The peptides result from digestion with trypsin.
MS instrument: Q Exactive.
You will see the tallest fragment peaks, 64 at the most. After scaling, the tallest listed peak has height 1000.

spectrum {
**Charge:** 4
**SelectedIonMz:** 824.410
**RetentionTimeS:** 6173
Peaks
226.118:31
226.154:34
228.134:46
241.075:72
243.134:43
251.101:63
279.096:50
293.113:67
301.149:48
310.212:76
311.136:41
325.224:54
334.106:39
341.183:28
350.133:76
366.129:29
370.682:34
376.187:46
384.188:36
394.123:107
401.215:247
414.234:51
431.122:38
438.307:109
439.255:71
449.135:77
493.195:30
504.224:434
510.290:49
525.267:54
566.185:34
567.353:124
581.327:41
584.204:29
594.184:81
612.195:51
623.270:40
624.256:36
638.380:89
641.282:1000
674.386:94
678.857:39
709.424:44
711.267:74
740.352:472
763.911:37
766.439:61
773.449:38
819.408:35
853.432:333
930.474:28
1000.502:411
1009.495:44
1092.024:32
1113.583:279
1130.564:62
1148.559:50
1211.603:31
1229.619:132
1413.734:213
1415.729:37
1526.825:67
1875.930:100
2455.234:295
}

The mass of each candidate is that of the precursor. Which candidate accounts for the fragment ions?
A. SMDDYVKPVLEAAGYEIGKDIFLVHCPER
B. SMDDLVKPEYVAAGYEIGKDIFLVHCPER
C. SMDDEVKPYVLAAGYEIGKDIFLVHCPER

Answer: A

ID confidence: 0.99
Fragment ions:
ion	m/z
int. KP	226.154
int. HC	241.075
int. LE	243.134
int. DY-CO	251.101
int. DY	279.096
int. YE	293.113
int. GKD	301.149
int. PVL	310.212
int. VKP	325.224
b3	334.106
int. GYE	350.133
y6++	370.682
int. DIF	376.187
y3-NH3	384.188
int. DDY	394.123
y3	401.215
int. IGKD	414.234
b4-H2O	431.122
int. KPVL	438.307
int. PVLE	439.255
b4	449.135
int. DDYV	493.195
y4	504.224
int. PVLEA	510.290
int. PVLEAA	581.327
a5	584.204
b5-H2O	594.184
b5	612.195
y5-H2O	623.270
y5-NH3	624.256
y5	641.282
y11++	678.857
b6	711.267
y6	740.352
y13++	763.911
y7	853.432
y8	1000.502
y18++	1009.495
y9	1113.583
y20++	1130.564
b10	1148.559
y10-NH3	1211.603
y12	1413.734
y13	1526.825
y16	1875.930